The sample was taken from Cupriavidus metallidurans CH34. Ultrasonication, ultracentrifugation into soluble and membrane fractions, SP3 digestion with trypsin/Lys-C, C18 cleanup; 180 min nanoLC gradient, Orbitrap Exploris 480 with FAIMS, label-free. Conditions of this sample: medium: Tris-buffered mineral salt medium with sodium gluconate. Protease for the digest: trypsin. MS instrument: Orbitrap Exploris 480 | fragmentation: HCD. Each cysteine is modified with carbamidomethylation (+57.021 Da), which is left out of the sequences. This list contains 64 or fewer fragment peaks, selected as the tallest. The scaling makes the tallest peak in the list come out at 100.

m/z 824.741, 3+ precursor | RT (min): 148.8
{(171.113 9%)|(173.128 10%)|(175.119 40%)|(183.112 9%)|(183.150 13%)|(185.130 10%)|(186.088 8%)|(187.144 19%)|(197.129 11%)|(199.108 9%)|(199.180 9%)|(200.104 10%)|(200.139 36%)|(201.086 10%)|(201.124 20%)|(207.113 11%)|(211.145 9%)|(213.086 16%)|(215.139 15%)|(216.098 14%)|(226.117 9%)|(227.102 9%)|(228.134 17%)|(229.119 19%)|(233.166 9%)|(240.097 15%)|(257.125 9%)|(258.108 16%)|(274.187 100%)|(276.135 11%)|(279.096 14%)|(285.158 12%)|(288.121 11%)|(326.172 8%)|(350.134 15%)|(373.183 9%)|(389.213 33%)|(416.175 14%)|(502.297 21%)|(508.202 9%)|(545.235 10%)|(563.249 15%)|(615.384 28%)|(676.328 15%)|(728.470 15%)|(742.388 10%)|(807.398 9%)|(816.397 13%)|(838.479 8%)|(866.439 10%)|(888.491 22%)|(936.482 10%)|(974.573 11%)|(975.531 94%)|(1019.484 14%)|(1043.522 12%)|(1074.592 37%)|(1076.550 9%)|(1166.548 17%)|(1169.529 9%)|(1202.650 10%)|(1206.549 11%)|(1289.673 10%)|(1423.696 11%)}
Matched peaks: 173.128 = LS-CO internal | 175.119 = y1 | 183.112 = LS-H2O internal | 200.139 = QV-CO internal | 201.086 = AE internal | 201.124 = LS internal | 216.098 = SQ internal | 228.134 = QV internal | 229.119 = LD internal | 240.097 = EQ-H2O internal | 258.108 = EQ internal | 274.187 = y2 | 276.135 = QF internal | 279.096 = YD internal | 288.121 = b3 | 350.134 = AYD internal | 389.213 = y3 | 416.175 = b4 | 502.297 = y4 | 545.235 = b5-H2O | 563.249 = b5 | 615.384 = y5 | 676.328 = b6 | 728.470 = y6 | 816.397 = b8-H2O | 888.491 = y7 | 975.531 = y8 | 1074.592 = y9 | 1202.650 = y10 | 1289.673 = y11
Ranking:
#1 SAEQFLSAYDASQVSCLILDVR, confident, 99%
Bonds covered: 15 of 21
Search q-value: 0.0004
Source protein: Two component transcriptional regulator, LuxR family (Rmet_1194, Q1LP46)
Position in protein: 44-65
Organism: Cupriavidus metallidurans
Stretches of unproven order: S1-E3, S7-A11